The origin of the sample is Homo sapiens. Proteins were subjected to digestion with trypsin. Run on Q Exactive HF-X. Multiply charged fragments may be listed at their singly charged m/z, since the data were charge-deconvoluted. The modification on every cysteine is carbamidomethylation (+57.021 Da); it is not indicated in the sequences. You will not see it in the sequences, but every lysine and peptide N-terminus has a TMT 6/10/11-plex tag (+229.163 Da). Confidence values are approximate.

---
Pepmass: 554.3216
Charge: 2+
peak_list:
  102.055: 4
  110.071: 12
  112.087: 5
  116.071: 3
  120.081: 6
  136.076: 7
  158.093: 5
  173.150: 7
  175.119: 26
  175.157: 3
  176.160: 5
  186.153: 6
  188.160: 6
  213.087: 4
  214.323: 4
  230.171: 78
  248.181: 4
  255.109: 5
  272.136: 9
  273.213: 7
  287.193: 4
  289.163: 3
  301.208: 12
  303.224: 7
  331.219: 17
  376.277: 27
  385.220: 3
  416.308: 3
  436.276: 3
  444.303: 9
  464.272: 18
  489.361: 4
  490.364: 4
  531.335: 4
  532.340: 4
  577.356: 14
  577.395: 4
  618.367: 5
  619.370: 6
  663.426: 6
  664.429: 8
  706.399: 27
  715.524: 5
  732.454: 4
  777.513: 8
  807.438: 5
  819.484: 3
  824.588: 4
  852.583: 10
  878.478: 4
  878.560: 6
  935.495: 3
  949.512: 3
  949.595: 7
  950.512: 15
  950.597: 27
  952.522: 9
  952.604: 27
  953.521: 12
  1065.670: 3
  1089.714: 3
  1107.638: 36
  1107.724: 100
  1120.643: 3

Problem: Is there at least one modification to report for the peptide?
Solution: No, nothing to report.

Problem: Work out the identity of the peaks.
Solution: {"102.055": "immonium E", "112.087": "immonium R-NH3", "136.076": "immonium Y", "158.093": "y_1-NH3", "175.119": "y_1", "230.171": "tag ion", "272.136": "y_2-NH3", "273.213": "a_1", "289.163": "y_2", "301.208": "b_1", "385.220": "y_3-NH3", "436.276": "a_2", "464.272": "b_2", "577.356": "b_3", "706.399": "b_4", "807.438": "y_6", "819.484": "b_5", "1107.638": "prec"}

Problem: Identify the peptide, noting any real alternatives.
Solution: AYIEINR (98%)

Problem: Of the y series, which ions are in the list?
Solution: y1, y2 and y6.

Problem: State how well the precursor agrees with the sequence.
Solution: theoretical_mz=554.3216; error=0.0 ppm.